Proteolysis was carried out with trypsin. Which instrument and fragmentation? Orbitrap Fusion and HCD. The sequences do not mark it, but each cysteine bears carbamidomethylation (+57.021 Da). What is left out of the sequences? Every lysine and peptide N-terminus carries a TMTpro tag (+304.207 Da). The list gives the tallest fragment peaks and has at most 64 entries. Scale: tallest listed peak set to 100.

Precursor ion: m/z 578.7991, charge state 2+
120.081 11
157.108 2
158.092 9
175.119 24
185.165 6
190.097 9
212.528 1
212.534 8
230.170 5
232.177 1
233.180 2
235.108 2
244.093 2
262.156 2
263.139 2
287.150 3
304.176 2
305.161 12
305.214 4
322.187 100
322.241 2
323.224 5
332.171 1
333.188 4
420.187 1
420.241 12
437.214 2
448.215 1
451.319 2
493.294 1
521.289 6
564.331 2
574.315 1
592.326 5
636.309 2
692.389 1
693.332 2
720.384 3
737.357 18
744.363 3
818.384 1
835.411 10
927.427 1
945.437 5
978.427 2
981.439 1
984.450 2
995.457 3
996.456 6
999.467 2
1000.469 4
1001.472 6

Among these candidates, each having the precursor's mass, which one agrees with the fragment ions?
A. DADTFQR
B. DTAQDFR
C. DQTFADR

B. Compare the matched b and y ions: 3 for A, 10 for B and 3 for C.

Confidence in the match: 0.99
Fragment annotation: 175.119 (y1), 322.187 (y2), 437.214 (y3), 636.309 (y5), 737.357 (y6), 420.241 (b1), 521.289 (b2), 592.326 (b3), 720.384 (b4), 835.411 (b5), 157.108 (y1-H2O), 158.092 (y1-NH3), 304.176 (y2-H2O), 305.161 (y2-NH3), 420.187 (y3-NH3), 574.315 (b3-H2O), 818.384 (b5-NH3), 493.294 (a2), 564.331 (a3), 692.389 (a4), 244.093 (internal QD), 120.081 (imm. F), 305.214 (whole tag)